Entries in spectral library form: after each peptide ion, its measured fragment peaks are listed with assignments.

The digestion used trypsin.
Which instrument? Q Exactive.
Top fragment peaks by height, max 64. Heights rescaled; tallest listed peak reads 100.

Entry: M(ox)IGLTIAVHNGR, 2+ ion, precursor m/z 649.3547
103.8260 22
110.0710 25 Imm-H
112.0510 14
112.4730 14
117.2100 20
120.0810 36
122.2450 14
122.2540 19
127.6210 30
129.1020 24
133.0850 28
133.3570 25
136.0750 33
139.4860 36
146.0530 32
147.1120 28
152.0570 16
159.0760 16
160.6490 18
169.1330 50
171.1120 14
175.1190 23 y1
177.5440 14
187.0170 24
187.0710 22
197.1270 14 b2-CH4SO
197.2520 15
197.2720 18
208.3740 32
220.4350 15
220.4590 32
232.1410 19 y2
233.1320 97 a2
233.6020 33
247.9820 39
261.1260 35 b2
263.7090 14
263.7380 19
281.0080 35
300.0300 15
300.0690 39
318.1490 20 b3
321.0940 45
321.1340 16
344.4570 100
370.4090 21
370.4630 55
399.4710 50
431.2290 18 b4
432.0880 46
468.8740 19
483.2450 36 y4
484.2310 23
510.4810 26
514.2680 15 b5-H2O
557.9790 17
582.3100 25 y5
583.3020 13
653.3490 49 y6
675.1370 15
766.4300 22 y7
867.4780 73 y8
980.5530 26 y9
1037.5811 91 y10
Confidence: confident